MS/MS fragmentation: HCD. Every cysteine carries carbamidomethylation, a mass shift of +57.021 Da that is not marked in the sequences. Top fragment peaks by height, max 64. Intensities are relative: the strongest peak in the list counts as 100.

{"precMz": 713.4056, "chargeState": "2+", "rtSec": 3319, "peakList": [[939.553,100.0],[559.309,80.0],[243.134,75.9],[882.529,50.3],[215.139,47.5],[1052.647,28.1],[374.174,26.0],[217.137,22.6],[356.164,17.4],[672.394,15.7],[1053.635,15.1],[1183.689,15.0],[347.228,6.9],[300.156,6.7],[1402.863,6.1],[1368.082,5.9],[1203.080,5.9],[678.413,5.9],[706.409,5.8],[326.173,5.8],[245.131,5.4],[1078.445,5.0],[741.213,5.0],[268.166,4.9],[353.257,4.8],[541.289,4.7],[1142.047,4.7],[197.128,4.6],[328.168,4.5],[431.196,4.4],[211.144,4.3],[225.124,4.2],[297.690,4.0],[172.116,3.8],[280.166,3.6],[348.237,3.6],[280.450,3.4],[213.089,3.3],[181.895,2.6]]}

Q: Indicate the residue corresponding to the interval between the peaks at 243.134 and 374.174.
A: The spacing of 131.040 matches methionine (M), whose residue mass is 131.040.

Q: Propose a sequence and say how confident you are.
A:
1) EIMIGPLLPDISK (99%)

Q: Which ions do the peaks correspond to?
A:
m/z 211.144: PL internal
m/z 213.089: PD internal
m/z 215.139: a_2
m/z 217.137: IM-CO internal
m/z 225.124: b_2-H2O
m/z 243.134: b_2
m/z 245.131: IM internal
m/z 268.166: IGP internal
m/z 326.173: LPD internal
m/z 347.228: y_3
m/z 356.164: b_3-H2O
m/z 374.174: b_3
m/z 559.309: y_5
m/z 672.394: y_6
m/z 882.529: y_8
m/z 939.553: y_9
m/z 1052.647: y_10
m/z 1183.689: y_11